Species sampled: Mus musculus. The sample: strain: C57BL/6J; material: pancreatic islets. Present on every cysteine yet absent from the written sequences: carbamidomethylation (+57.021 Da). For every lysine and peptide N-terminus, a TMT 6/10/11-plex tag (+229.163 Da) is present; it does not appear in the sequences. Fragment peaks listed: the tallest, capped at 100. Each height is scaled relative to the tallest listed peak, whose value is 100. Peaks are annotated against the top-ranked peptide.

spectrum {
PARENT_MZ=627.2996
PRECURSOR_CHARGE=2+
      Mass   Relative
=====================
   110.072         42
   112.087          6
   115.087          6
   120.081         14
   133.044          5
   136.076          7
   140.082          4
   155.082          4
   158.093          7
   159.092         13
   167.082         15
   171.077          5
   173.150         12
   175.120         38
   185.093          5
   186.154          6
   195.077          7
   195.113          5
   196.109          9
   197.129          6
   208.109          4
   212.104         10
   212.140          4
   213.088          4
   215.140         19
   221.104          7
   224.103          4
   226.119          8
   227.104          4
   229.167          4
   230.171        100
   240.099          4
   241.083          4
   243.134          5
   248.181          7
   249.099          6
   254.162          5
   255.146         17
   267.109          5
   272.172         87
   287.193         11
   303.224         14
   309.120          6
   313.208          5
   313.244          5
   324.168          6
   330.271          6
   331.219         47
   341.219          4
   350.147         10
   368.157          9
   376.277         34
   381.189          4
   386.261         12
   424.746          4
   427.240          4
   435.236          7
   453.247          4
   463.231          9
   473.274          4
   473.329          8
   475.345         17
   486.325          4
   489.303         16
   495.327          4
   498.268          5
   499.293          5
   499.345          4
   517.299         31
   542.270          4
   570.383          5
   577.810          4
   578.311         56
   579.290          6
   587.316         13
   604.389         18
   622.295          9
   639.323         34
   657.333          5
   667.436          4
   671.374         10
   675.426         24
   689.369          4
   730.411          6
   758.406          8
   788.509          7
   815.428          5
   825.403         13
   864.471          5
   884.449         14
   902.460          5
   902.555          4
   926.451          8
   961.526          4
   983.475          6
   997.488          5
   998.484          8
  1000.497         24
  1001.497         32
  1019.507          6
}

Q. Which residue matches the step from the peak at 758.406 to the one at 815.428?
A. Subtraction gives 57.022, which matches the residue mass of glycine (G) (57.021).

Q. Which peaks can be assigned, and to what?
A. tag ion 230.171, y2 272.172, prec-H3PO4++ 578.311, b1 331.219, y1 175.120, y7-H3PO4 639.323, b2 517.299, y2-NH3 255.146, a2 489.303, a1 303.224, b7-H3PO4 884.449, imm(W) 159.092, y8-H3PO4 825.403, b4 671.374, b5 758.406, y1-NH3 158.093, a5 730.411, imm(R-NH3) 112.087, b6 815.428, b2-H2O 499.293, y2-H2O 254.162, y6-H3PO4 542.270

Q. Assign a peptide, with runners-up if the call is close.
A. {"TWPGSGS(+79.97)PR": 0.99}

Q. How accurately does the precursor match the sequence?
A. The m/z should be 627.2975 in theory, so the error is +3.4 ppm.

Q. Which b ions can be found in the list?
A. b1, b2, b4, b5 and b6.

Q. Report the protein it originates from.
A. Diacylglycerol kinase theta (Dgkq, Q6P5E8), residues 11 to 19.